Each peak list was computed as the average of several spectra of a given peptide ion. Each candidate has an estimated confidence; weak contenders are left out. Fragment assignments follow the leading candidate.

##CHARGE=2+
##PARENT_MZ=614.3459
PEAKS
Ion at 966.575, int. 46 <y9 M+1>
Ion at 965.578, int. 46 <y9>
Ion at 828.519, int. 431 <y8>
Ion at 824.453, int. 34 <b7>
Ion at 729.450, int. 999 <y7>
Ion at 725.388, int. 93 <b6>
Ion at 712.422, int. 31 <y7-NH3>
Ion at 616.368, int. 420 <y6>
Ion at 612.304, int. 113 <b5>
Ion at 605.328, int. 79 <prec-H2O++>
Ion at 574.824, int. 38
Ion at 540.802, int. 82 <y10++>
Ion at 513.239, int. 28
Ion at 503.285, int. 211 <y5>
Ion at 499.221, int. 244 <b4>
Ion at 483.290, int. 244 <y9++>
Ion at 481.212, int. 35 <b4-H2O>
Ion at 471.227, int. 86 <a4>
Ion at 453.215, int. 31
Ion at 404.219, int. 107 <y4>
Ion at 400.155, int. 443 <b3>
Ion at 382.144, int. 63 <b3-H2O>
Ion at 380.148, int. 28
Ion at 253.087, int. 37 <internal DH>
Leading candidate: FDHVLLVAASR
Estimated probability: 0.99
Alternative assignments: n/a
Modified residues: none
Elemental formula: C56H90N16O15
Matched intensity: 97%
Order taken from the database: A8-R11

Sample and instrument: The sample was taken from Zea mays. Fragmentation by CID.